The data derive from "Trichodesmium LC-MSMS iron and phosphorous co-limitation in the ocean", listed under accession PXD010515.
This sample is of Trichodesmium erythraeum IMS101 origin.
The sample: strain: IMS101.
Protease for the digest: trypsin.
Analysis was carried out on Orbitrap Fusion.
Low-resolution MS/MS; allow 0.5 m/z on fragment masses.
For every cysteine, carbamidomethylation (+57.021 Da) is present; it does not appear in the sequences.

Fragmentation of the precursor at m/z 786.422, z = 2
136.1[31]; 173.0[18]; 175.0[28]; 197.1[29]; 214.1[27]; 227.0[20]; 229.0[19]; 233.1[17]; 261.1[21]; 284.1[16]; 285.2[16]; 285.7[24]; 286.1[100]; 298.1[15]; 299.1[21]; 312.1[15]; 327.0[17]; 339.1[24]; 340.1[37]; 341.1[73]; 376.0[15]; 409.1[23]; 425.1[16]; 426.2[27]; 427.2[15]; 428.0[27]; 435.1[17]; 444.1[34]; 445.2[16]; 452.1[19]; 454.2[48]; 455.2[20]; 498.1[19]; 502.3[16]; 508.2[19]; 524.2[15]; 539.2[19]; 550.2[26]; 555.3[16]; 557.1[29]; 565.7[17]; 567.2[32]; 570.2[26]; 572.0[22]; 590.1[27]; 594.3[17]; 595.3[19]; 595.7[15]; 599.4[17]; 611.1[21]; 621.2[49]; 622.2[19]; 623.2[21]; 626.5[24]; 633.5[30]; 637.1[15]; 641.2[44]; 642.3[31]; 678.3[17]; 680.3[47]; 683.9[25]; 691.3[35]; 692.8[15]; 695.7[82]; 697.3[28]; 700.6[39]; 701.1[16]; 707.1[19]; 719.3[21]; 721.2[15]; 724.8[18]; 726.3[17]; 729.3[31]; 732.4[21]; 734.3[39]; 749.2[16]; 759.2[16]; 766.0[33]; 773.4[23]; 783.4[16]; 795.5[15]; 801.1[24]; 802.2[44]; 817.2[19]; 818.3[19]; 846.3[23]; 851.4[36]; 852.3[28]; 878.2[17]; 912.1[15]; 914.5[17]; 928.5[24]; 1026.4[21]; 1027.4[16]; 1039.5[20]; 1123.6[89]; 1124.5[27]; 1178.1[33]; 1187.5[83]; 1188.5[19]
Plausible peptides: {"GDLVPDQLILDM(+15.99)VK": "fairly confident"}
Elemental formula: C69H118N16O23S
Theoretical neutral mass: 1570.8276 Da
Share of listed intensity explained: 18%
Bond coverage: 6 of 13
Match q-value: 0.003
Neutral mass: 1570.829 Da
Annotated peaks:
b3	286.1
y10	1187.5
y5	621.2
a5	454.2
y6	734.3
y12 2+	700.6
y10 13C	1188.5
y5 13C	622.2
y4	508.2
y2-NH3	229.0
b2	173.0
y10 2+	594.3